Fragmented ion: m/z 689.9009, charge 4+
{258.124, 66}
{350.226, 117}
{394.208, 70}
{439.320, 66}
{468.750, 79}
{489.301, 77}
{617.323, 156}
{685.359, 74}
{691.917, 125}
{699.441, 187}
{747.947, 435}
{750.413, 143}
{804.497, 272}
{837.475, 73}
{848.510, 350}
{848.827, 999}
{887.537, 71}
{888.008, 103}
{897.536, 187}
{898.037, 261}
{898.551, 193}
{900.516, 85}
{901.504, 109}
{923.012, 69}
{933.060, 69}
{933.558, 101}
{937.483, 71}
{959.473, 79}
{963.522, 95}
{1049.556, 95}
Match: NVPPAQTALAWLLSRPAVTAPIIGATK
Reliability: 90%
Modifications: none | Bonds covered: 7 of 26 | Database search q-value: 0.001 | From protein: Aldo/keto reductase (BHS09_19675, A0AAE6G187) | Position in protein: 265-291 | Neutral mass: 2755.574 Da | Residues the ladder does not order: N1-V2, P3-L9, L13-A20, P21-I22, I23-K27
Annotated peaks: 350.226 = y7^2 | 394.208 = int PPAQ | 489.301 = y5 | 699.441 = y7 | 747.947 = y15^2 | 804.497 = y16^2 | 848.510 = y25^3 | 897.536 = y17^2 | 898.037 = y17^2 isotope | 933.060 = y18^2 | 933.558 = y18^2 isotope | 963.522 = b10

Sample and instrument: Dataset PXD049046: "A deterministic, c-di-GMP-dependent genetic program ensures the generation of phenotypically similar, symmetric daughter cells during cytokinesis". Organism(s): Myxococcus xanthus. Experimental condition: material: cells; treatment: biotin 100 µM and cephalexin 35 µg/ml; time: 4 h; medium: 1% CTT liquid medium; extract: streptavidin enrichment of biotinylated proteins, on-bead tryptic digest. Cleavage enzyme: trypsin. Fragment spectra were generated by HCD and measured on Orbitrap Exploris 480.